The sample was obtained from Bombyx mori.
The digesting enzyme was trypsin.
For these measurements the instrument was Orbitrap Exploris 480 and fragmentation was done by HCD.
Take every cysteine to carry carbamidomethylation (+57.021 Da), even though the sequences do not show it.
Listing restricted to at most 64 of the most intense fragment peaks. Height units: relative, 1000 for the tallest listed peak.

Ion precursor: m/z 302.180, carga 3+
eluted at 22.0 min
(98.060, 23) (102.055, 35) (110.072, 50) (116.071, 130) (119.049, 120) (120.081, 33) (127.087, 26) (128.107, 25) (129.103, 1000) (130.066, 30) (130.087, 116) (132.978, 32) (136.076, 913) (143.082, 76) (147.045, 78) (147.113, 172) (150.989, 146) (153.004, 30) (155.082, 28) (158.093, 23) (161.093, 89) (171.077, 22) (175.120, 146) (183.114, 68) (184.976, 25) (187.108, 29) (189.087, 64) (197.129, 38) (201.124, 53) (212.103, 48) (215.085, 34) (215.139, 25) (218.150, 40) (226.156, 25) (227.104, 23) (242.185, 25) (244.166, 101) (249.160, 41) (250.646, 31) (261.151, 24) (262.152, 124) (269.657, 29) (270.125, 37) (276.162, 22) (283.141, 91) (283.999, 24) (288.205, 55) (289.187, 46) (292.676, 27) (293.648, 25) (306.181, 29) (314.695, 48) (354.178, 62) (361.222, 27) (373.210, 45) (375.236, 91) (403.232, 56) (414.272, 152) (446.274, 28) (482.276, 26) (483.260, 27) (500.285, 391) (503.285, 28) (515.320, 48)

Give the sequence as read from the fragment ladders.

From precursor m/z 302.180 and charge 3+, the neutral mass comes to 903.518 Da.

The y-ion series, read from the C-terminus, with a start of 19.018 (water plus a proton):
y1 147.113: +128.095 = K
y2 218.150: +71.037 = A
y3 289.187: +71.037 = A
y4 403.232: +114.045 = N
y5 500.285: +97.053 = P
Step from the final y ion to the whole peptide (MH+): 404.24 = a gap (residues unknown)

Combined: (404.24 Da)PNAAK. These steps give only the mass of each gap.

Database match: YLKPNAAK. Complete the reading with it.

The gap of 404.24 is YLK, calculated 404.242.
Its calculated mass is 903.518 Da, and the precursor gives 903.518.

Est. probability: 0.99
Assignments:
129.103  y1-18
130.087  y1-17
136.076  immonium Y
147.113  y1
201.124  y2-17
218.150  y2
249.160  a2
250.646  y5^2
283.141  internal PNA
289.187  y3
306.181  y6-17^2
314.695  y6^2
354.178  internal PNAA
403.232  y4
483.260  y5-17
500.285  y5